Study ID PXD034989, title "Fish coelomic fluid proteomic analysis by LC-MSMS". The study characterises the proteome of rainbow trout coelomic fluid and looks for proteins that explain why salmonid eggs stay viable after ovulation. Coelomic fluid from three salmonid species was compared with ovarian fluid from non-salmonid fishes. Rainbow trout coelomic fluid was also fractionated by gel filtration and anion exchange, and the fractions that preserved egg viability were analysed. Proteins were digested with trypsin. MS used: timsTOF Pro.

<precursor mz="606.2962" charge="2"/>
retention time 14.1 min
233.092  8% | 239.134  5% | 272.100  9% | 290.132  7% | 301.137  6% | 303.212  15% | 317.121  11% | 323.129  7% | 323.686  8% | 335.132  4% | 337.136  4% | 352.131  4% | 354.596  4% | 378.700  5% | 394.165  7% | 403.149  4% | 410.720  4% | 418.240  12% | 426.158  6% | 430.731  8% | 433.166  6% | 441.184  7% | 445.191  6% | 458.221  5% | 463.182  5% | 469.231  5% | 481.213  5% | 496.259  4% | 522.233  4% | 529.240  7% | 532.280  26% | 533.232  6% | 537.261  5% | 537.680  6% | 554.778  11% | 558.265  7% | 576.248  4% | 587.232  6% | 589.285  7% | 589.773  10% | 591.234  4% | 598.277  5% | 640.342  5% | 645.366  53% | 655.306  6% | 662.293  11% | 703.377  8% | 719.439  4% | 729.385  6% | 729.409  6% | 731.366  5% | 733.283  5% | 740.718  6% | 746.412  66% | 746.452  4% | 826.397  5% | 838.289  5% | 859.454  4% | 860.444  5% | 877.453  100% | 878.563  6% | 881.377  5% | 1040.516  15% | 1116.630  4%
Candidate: NGYMTINDKR
Match probability: 99%
Molecular formula: C50H82N16O17S
Mass error: +1.1 ppm
Bond coverage: 7 of 9
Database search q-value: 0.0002
Observed mass: 1210.578 Da
Order not fixed by the main ion series: N1-G2, K9-R10
Interpreted peaks: 303.212 -> y2; 317.121 -> b3-18; 335.132 -> b3; 352.131 -> internal-GYM; 418.240 -> y3; 532.280 -> y4; 645.366 -> y5; 662.293 -> b6-18; 729.385 -> y6-17; 746.412 -> y6; 859.454 -> y7-18; 877.453 -> y7; 1040.516 -> y8